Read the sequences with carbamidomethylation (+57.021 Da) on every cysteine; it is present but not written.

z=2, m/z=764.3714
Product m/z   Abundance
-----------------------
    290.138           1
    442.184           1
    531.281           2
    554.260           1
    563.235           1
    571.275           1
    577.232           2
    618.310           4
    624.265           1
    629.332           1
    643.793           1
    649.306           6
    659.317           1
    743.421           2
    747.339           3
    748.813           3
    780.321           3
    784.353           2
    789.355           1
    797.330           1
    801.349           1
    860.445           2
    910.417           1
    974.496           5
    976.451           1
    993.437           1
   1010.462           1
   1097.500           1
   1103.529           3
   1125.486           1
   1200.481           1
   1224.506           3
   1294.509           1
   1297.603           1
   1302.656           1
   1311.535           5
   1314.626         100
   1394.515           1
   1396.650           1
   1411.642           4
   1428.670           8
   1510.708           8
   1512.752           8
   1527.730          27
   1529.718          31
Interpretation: VNPNENELSQIDR, high
Mods: none; Formula: C62H102N20O25; Calculated mass: 1526.7325 Da; Matched intensity: 65%; Cleavages seen: 8 of 12; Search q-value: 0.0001; Protein match: Uncharacterized protein (PDIGIT_LOCUS14105, A0A9W4USZ3); Species: Periconia digitata; Neutral mass: 1526.728 Da; Order taken from the database: P3-N4, Q10-R13
What each peak is:
| m/z | ion |
|---|---|
| 531.281 | y4 |
| 554.260 | b5 |
| 618.310 | y5 |
| 649.306 | y11-NH3++ |
| 780.321 | b7-NH3 |
| 797.330 | b7 |
| 860.445 | y7 |
| 910.417 | b8 |
| 974.496 | y8 |
| 1103.529 | y9 |
| 1297.603 | y11-NH3 |
| 1314.626 | y11 |
| 1411.642 | y12-NH3 |
| 1428.670 | y12 |
| 1527.730 | p |

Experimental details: Source species: Periconia digitata. Sample details: strain: Y3 (CNCM I-4278); material: mycelium. Enzyme: trypsin. Instrument of acquisition: timsTOF Pro.